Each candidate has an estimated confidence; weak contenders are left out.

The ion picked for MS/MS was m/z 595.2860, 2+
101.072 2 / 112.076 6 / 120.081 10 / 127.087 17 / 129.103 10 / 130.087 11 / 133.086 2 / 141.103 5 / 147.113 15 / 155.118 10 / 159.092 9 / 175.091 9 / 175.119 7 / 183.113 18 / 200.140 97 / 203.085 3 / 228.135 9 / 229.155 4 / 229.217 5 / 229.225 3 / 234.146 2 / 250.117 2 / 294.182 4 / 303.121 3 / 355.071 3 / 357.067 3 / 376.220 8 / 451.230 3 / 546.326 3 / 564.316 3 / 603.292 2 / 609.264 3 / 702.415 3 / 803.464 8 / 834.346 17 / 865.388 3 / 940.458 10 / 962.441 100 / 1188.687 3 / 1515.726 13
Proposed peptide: NLPFDFTWK with a sodium ion in place of a proton (+21.982 Da); the site is not settled
Confidence: fairly confident, 90%
Protein's organism: Mus musculus
Peak identities: 120.081 [Imm-F] | 129.103 [y1-H2O] | 130.087 [y1-NH3] | 147.113 [y1] | 159.092 [Imm-W] | 200.140 [a2] | 228.135 [b2] | 609.264 [b5] | 865.388 [y6] | 962.441 [y7]

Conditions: Sample species: Mus musculus. The peptides come from proteins digested with trypsin. Spectra were acquired on Q Exactive HF. Peaks come from MaxQuant's processed lists, in which most multiply charged fragments are given as 1+.